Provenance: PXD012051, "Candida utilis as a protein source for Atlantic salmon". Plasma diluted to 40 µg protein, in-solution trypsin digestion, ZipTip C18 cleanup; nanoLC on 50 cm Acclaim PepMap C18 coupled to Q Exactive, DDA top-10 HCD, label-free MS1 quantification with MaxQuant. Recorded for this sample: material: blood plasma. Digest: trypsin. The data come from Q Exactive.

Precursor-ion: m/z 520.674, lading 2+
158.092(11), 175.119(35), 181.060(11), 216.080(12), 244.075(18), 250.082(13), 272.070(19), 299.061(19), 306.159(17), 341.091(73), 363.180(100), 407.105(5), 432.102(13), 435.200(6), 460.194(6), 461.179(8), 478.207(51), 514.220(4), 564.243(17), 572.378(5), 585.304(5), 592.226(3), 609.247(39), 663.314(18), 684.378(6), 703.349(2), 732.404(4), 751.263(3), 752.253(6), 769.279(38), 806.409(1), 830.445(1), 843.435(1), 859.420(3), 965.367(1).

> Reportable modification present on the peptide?
The answer is yes: cyclisation to pyroglutamate on the N-terminus, carbamidomethylation on C2 and carbamidomethylation on C3.

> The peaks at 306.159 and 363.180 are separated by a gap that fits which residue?
The spacing comes out at 57.021. That corresponds to glycine (G), residue mass 57.021.

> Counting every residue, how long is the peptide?
It contains 8 residues.

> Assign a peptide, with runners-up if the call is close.
(-17.03)-QC(+57.02)C(+57.02)MDGMR - 99%

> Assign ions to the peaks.
363.180 [y3]; 478.207 [y4]; 609.247 [y5]; 769.279 [y6]; 175.119 [y1]; 272.070 [b2]; 244.075 [a2]; 306.159 [y2]; 432.102 [b3]; 158.092 [y1-NH3]; 461.179 [y4-NH3]; 460.194 [y4-H2O]; 752.253 [y6-NH3]; 407.105 [C(+57.02)MD internal]; 592.226 [y5-NH3]; 751.263 [y6-H2O]